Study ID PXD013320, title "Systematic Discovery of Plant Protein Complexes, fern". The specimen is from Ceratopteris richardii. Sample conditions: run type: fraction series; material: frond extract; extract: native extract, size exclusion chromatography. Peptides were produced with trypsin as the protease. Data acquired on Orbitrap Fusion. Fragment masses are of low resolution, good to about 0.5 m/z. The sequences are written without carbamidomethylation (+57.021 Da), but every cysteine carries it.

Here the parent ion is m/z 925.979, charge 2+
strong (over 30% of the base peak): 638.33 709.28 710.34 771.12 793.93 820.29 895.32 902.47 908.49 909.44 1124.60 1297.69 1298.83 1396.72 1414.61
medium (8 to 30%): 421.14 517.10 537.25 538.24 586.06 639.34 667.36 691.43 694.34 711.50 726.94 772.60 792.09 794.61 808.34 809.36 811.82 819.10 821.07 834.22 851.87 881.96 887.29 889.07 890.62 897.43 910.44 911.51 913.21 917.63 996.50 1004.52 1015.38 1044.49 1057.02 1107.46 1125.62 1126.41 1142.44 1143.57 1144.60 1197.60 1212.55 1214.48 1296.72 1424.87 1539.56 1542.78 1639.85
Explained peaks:
m/z 638.33: y5
m/z 709.28: y6
m/z 808.34: y7
m/z 909.44: y8
m/z 996.50: y9
m/z 1124.60: y10
m/z 820.29: y15²⁺
m/z 1142.44: b11
m/z 421.14: y3-NH3
m/z 691.43: y6-H2O
m/z 538.24: b5-NH3
m/z 1396.72: b14-NH3
m/z 537.25: y4 or b5-H2O
m/z 1296.72: y12 or b13-H2O
m/z 910.44: y8 isotope
m/z 1125.62: y10 isotope
Candidate: VIVDQGDQSTVATVQYK
Certainty: 0.99
Formula: C80H131N21O29
Calculated monoisotopic mass: 1849.9422 Da
Intensity explained: 30%
Bond coverage: 7 of 16
Taxon: Ceratopteris richardii
Order not shown by the fragments: V1-I2, V3-D7, T13-K17